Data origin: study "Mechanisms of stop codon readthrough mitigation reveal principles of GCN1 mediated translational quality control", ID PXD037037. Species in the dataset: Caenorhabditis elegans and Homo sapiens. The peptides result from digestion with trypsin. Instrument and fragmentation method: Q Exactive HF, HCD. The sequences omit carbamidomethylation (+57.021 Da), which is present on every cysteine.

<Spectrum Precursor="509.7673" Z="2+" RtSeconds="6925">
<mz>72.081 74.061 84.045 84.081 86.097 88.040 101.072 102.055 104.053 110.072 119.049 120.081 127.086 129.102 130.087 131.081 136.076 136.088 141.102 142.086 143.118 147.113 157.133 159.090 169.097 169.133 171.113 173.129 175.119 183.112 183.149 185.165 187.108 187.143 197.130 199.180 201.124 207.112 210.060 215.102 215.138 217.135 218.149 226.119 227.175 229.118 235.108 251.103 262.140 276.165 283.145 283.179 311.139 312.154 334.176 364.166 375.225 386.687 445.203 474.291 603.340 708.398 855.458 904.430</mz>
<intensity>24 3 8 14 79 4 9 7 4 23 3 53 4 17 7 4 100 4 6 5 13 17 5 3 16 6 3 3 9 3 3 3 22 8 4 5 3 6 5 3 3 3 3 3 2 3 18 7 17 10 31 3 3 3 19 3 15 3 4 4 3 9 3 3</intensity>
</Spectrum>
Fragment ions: {"72.08": "immonium V", "84.08": "immonium K-NH3", "86.10": "immonium L/I", "88.04": "immonium D", "120.08": "immonium F", "129.10": "y1-H2O", "130.09": "y1-NH3", "136.08": "immonium Y", "147.11": "y1", "201.12": "internal ID-CO", "207.11": "internal FS-CO", "229.12": "internal ID", "235.11": "internal FS", "262.14": "y2", "283.15": "a2", "311.14": "b2", "334.18": "internal SFV", "375.23": "y3", "474.29": "y4", "708.40": "y6", "855.46": "y7"}
Shortlist:
- YFSFVIDK [0.99]
Mods: none | Chemical formula: C51H71N9O13 | Error: +2.9 ppm | Species: Caenorhabditis elegans | Precursor neutral mass: 1017.520 Da